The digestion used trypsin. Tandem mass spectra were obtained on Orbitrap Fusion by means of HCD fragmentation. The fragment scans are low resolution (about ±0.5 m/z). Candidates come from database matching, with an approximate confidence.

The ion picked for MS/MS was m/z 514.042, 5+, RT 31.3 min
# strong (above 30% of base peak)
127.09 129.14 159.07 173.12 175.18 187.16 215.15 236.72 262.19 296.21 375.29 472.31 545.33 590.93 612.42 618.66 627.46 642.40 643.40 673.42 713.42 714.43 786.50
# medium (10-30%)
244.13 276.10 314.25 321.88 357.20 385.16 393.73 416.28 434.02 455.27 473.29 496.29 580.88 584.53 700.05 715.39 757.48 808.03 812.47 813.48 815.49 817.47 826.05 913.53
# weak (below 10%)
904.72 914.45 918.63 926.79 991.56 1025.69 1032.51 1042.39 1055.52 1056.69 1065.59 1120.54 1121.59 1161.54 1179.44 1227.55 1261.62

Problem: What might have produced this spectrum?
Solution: GDQSWITKHDDSEDHTIEPLSR [99%]

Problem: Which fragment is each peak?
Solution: 159.07 (imm W), 173.12 (b2), 175.18 (y1), 236.72 (y4^2), 244.13 (y2-18), 262.19 (y2), 357.20 (y3-18), 375.29 (y3), 455.27 (y4-17), 472.31 (y4), 473.29 (y4 M+1), 618.66 (b16^3), 627.46 (y16^3), 642.40 (y11^2 or b11^2), 700.05 (y12^2), 714.43 (y6), 715.39 (y6 M+1), 757.48 (y13^2), 808.03 (b14^2), 815.49 (y7), 826.05 (y14^2), 926.79 (b16^2)

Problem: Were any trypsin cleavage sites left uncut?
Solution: The peptide has 1, after K8.

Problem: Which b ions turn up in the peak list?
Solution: b2, b14 and b16.

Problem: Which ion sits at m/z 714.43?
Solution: The ion at m/z 714.43 is y6, corresponding to the last 6 residues (IEPLSR), charge 1+.

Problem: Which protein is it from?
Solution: Zinc finger protein 185 (Zfp185, G5E8W8), residues 37 to 58.